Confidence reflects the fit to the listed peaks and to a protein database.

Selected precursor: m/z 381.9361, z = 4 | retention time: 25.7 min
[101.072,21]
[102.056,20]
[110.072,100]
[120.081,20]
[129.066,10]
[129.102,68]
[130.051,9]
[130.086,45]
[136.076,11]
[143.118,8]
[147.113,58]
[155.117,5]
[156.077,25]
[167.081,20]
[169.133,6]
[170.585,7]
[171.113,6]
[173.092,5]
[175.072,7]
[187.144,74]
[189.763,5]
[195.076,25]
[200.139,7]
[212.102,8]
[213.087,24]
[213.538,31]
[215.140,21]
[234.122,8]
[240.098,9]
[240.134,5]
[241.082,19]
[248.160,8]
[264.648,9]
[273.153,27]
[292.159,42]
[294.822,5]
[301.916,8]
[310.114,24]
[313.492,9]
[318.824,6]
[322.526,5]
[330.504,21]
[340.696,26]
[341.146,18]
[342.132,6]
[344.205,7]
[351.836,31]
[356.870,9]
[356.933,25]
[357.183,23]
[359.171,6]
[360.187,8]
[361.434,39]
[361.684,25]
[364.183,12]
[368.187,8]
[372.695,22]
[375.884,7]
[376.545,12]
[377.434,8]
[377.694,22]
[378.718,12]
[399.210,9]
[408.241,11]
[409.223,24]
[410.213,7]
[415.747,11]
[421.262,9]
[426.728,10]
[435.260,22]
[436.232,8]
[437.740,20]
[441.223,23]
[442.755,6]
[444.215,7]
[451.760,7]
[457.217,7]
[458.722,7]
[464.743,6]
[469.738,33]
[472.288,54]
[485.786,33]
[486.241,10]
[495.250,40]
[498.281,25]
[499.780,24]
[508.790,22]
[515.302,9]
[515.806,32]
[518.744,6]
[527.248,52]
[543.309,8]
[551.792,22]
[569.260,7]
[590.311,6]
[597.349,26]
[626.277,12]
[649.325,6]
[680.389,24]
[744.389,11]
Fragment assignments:
y1 +H	156.077
y3 +RS	399.210
y4 +V	498.281
y5 +V	597.349
y6 +M(ox)	744.389
y6^2+	372.695
y7^2+ +H	441.223
y8^2+ +G	469.738
y8^3+	313.492
y9^2+ +D	527.248
y9^3+	351.836
b12^3+	457.217
y6-CH4SO	680.389
y6-CH4SO^2+	340.696
y6-NH3^2+	364.183
y7-CH4SO^2+	409.223
y8-CH4SO^2+	437.740
y9-CH4SO^2+	495.250
y9-NH3^2+	518.744
b2-H2O	240.098
b2-NH3	241.082
b3-H2O	341.146
b3-NH3	342.132
b5-H2O	569.260
b6-H2O	626.277
a1	101.072
precursor-H2O^4+	377.434
internal-DGH	310.114
E immonium	102.056
H immonium	110.072
Matches:
1) QETLDGHM(ox)VVRSH - secure
Theoretical neutral mass: 1523.7151 Da
Mass error: +0.1 ppm
Matched intensity: 36%
Cleavages seen: 8 of 12
Protein: Neural cell adhesion molecule 1 (Ncam1, A0A0A6YY91)
Organism: Mus musculus
Precursor neutral mass: 1523.715 Da
Termini: one end was not made by the enzyme

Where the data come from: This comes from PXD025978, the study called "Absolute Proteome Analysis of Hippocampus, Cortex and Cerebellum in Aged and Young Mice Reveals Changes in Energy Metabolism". Biological source: Mus musculus. Sample details: strain: C57BL/10J; extract: SDS lysate, MED FASP LysC and trypsin digest. The peptides come from proteins digested with trypsin. Fragmentation: HCD; instrument: Q Exactive HF.